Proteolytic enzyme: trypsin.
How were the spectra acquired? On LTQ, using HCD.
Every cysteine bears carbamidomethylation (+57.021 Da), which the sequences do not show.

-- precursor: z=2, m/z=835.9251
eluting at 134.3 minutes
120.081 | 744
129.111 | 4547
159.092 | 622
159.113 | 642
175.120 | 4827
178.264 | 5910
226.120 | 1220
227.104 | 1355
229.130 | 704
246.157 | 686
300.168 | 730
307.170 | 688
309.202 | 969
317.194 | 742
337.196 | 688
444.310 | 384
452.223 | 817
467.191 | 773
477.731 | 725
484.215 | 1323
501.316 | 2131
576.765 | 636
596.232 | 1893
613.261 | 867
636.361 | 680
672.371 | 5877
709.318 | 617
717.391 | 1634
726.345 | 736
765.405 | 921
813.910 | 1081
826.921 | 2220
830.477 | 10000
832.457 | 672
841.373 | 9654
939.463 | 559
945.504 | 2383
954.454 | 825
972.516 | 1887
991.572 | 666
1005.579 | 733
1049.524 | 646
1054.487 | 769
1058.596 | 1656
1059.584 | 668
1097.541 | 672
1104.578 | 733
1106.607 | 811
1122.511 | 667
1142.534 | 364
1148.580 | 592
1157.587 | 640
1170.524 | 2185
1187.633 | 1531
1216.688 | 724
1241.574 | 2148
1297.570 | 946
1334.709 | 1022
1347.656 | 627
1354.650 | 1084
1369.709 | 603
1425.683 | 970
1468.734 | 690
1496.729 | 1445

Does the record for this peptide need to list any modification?
Yes (cyclisation to pyroglutamate on the N-terminus).

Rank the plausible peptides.
1. [-17.0265]-QTDRELDLSEALAAR	almost certain, 99%

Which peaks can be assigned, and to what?
| m/z | ion |
|---|---|
| 175.12 | y1 |
| 229.13 | y2-NH3 |
| 246.16 | y2 |
| 300.17 | y3-NH3 |
| 317.19 | y3 |
| 467.19 | b4-NH3 |
| 477.73 | b8^2+ |
| 484.22 | b4 |
| 501.32 | y5 |
| 576.77 | b10-H2O^2+ |
| 596.23 | b5-NH3 |
| 613.26 | b5 |
| 672.37 | y12^2+ |
| 709.32 | b6-NH3 |
| 717.39 | y7 |
| 726.35 | b6 |
| 826.92 | prec-H2O^2+ |
| 830.48 | y8 |
| 841.37 | b7 |
| 945.50 | y9 |
| 954.45 | b8 |
| 1058.60 | y10 |
| 1142.53 | a10 |
| 1170.52 | b10 |
| 1187.63 | y11 |
| 1241.57 | b11 |
| 1354.65 | b12 |
| 1425.68 | b13 |
| 1468.73 | a14 |
| 1496.73 | b14 |

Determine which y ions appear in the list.
y1, y2, y3, y5, y7, y8, y9, y10, y11 and y12.